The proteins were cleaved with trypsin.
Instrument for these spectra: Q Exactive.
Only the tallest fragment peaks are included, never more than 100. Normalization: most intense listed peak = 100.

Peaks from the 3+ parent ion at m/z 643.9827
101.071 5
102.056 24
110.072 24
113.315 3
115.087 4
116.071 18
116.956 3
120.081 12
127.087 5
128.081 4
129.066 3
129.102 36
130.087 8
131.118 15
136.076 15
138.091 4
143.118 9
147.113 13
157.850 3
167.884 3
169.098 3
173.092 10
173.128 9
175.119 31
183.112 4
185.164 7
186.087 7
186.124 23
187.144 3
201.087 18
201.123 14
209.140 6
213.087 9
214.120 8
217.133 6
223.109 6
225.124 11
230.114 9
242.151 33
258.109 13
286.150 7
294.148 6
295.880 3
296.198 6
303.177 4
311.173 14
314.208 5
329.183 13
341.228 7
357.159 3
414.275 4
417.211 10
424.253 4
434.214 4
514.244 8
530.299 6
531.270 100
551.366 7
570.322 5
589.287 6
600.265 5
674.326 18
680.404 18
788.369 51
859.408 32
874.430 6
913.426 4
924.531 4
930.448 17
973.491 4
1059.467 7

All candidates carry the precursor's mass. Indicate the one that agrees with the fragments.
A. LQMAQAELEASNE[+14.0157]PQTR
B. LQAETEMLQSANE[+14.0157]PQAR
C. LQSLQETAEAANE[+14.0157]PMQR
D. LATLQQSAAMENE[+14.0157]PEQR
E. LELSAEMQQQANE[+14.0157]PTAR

Answer: C

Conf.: high
Annotated peaks: 531.270: y4, 788.369: y6, 242.151: b2, 859.408: y7, 175.119: y1, 102.056: imm(E), 201.087: int(AE), 674.326: y5, 930.448: y8, 201.123: int(SL), 311.173: b3-H2O, 329.183: b3, 258.109: int(QE), 225.124: b2-NH3, 173.092: int(TA), 173.128: int(SL-CO), 230.114: int(QE-CO), 514.244: y4-NH3, 286.150: y2-NH3, 186.087: int(AN), 101.071: imm(Q), 570.322: b5, 434.214: y3, 913.426: y8-NH3, 303.177: y2, 424.253: b4-H2O, 183.112: int(SL-H2O), 357.159: int(PMQ)